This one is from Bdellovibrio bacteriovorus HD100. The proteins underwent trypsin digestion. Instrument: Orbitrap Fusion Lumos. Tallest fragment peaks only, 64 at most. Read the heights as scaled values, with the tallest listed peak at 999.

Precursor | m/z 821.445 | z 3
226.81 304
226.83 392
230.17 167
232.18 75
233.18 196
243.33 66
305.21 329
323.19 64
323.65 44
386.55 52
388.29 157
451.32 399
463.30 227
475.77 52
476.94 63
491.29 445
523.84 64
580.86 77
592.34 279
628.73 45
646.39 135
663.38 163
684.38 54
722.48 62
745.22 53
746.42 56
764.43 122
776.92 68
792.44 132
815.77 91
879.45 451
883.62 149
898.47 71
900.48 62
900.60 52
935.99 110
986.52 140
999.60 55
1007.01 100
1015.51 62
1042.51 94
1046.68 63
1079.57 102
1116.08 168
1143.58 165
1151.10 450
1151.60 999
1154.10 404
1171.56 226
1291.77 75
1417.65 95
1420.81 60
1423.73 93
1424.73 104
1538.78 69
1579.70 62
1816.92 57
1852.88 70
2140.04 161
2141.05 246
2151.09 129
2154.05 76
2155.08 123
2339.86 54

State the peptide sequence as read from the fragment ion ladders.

For precursor m/z 821.445 and charge 3+: neutral mass 2461.313 Da.

y series, read from the C-terminus, beginning at water plus a proton (19.018):
y1 451.32: +432.30 = K(+304.21)
y2 883.62: +432.30 = K(+304.21)
y3 1046.68: +163.06 = Y
y5 1291.77: +245.09 = possibly M + N (order not shown)
y6 1420.81: +129.04 = E
Interval from the last y ion to the full peptide (MH+): 1041.51 = an open gap

b fragments, read from the N-terminus, starting with one proton (1.007):
b1 491.29: +490.28 = W with the terminal +304.21
b2 592.34: +101.05 = T
b3 663.38: +71.04 = A
b4 764.43: +101.05 = T
b5 879.45: +115.02 = D
b6 1042.51: +163.06 = Y
b7 1171.56: +129.05 = E
b ion 1579.70: +408.14 = an open gap
Last b -> MH+ - H2O (whole peptide): 864.61 = possibly K(+304.21) + K(+304.21)

These singly charged ions give only part of the sequence: (tmtpro)-WTATDYE<245.09>YK(tmtpro)K(tmtpro).

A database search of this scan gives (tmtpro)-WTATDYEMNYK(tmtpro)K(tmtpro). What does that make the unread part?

The gap of 245.09 is MN, calculated 245.083.
Total: 2461.313 Da calculated, 2461.313 Da from the precursor.

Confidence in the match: 0.99
Labelled peaks:
879.45 → b(5)
491.29 → b(1)
451.32 → y(1)
305.21 → tag ion
592.34 → b(2)
463.30 → a(1)
1171.56 → b(7)
663.38 → b(3)
883.62 → y(2)
986.52 → y(11)²⁺
646.39 → y(5)²⁺
792.44 → y(7)²⁺
764.43 → b(4)
935.99 → y(10)²⁺
1042.51 → b(6)
815.77 → precursor-NH3³⁺
580.86 → y(4)²⁺
1291.77 → y(5)
523.84 → y(3)²⁺
1046.68 → y(3)
900.48 → y(9)²⁺
1579.70 → b(10)
1420.81 → y(6)
746.42 → b(4)-H2O